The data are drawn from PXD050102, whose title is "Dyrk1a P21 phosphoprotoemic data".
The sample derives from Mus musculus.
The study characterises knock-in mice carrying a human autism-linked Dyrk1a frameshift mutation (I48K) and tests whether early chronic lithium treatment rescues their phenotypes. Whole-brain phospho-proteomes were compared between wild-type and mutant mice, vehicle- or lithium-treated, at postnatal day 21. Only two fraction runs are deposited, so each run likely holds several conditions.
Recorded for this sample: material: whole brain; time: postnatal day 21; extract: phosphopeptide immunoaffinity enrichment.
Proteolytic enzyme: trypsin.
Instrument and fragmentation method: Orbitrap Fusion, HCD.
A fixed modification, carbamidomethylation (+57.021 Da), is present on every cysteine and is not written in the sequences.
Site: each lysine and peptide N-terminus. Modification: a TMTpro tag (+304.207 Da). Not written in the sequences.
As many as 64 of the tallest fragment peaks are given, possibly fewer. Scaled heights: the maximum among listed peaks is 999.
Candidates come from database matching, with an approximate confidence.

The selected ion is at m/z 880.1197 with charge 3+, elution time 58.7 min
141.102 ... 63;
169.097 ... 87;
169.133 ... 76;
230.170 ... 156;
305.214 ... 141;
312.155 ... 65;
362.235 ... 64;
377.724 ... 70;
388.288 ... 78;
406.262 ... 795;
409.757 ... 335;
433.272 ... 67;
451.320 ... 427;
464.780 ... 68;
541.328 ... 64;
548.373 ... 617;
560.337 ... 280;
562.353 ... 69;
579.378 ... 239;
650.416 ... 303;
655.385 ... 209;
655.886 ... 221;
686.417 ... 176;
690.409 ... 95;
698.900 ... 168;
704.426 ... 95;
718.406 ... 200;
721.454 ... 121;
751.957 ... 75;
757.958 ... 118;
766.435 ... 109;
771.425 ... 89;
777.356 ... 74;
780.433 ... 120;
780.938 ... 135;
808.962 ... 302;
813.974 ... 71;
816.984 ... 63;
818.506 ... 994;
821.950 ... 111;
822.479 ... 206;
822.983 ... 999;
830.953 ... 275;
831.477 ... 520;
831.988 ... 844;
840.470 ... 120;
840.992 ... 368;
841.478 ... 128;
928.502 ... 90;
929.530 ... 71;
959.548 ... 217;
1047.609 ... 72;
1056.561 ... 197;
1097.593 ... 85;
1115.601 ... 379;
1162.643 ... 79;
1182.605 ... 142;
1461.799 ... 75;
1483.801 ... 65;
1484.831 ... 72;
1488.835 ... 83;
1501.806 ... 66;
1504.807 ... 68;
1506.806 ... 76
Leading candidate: TPGPPSSQGS(+79.97)PVDTQPAAQK - high
Formula: C98[13C]14H183N26[15N]4O40P
Calculated mass: 2637.3297 Da
Precursor error: +2.9 ppm
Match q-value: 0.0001
Protein match: Synaptojanin-1 (Synj1, Q8CHC4)
Position in protein: 1075-1094
Protein's organism: Mus musculus
Annotated peaks: 818.506: y5, 406.262: b1, 451.320: y1, 409.757: y5^2, 650.416: y3, 560.337: b3, 579.378: y2, 1056.561: b8, 1182.605: b10-98, 305.214: intact tag, 841.478: b6, 721.454: y4, 704.426: y4-17, 928.502: b7, 1162.643: y8, 1047.609: y7, 929.530: y6-17, 562.353: y2-17, 312.155: PVD internal